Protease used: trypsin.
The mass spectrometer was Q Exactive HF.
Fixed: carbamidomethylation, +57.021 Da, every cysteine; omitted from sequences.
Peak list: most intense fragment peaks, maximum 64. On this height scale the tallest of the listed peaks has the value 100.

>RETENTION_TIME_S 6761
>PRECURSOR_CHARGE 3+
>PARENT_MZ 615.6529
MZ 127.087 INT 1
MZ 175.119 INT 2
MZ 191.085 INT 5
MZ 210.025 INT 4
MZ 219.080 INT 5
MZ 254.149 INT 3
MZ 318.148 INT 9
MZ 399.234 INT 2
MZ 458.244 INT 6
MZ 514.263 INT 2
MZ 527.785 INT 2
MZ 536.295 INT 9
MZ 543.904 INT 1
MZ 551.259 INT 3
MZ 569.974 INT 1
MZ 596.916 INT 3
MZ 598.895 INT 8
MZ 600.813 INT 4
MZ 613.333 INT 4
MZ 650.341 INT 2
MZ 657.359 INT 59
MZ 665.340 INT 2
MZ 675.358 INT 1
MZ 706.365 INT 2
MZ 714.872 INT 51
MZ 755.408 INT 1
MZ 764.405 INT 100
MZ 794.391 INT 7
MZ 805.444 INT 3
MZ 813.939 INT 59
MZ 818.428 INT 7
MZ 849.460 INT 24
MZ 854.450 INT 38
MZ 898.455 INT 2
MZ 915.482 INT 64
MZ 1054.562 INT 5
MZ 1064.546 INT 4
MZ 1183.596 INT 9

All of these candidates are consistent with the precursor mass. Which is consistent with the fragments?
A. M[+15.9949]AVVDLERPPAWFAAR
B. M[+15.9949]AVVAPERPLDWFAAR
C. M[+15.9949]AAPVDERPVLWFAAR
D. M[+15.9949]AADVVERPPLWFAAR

A.

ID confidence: 99%
Peak assignments: 175.12 -> y1, 191.09 -> a2, 219.08 -> b2, 254.15 -> b3-CH4SO, 318.15 -> b3, 399.23 -> int LER, 458.24 -> y8²⁺, 514.26 -> b9²⁺, 527.79 -> y9-NH3²⁺, 536.30 -> y9²⁺, 600.81 -> y10²⁺, 650.34 -> y5, 657.36 -> y11²⁺, 706.37 -> y12-NH3²⁺, 714.87 -> y12²⁺, 755.41 -> y13-H2O²⁺, 764.41 -> y13²⁺, 813.94 -> y14²⁺, 818.43 -> y7, 849.46 -> y15²⁺, 898.46 -> y8-NH3, 915.48 -> y8, 1054.56 -> y9-NH3, 1183.60 -> y10-NH3